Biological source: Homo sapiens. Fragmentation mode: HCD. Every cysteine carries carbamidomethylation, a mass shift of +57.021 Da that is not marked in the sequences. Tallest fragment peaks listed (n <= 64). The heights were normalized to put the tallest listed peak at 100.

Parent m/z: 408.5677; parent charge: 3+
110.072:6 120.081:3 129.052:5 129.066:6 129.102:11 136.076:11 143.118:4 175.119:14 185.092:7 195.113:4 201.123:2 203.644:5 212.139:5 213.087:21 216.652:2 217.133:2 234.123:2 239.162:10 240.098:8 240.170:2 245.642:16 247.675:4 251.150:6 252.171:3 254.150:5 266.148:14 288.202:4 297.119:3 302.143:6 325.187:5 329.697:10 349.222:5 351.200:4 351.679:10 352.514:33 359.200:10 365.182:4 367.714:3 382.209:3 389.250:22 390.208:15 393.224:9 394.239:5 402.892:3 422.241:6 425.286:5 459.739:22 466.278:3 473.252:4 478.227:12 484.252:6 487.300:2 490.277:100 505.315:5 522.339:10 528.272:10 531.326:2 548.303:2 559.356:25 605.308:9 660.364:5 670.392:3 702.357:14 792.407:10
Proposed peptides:
1) KKPPAPDPFAR, 0.99
Calculated monoisotopic mass: 1222.6822 Da
Error: -0.8 ppm
Bond coverage: 7 of 10
Protein match: Rho-associated protein kinase 2 (ROCK2, O75116)
Organism: Homo sapiens
Order taken from the database: P3-A5, F9-A10
Annotation: 120.081 -> F immonium, 129.102 -> b2^2+, 175.119 -> y1, 240.170 -> b2-NH3, 245.642 -> y4^2+, 266.148 -> internal-PPA, 351.679 -> y6^2+, 359.200 -> b7-NH3^2+, 367.714 -> b7^2+, 393.224 -> y3, 402.892 -> prec-NH3^3+, 473.252 -> y4-NH3, 478.227 -> internal-PPAPD, 484.252 -> y9^2+, 490.277 -> y4, 505.315 -> b5-NH3, 522.339 -> b5, 548.303 -> y10^2+, 605.308 -> y5, 702.357 -> y6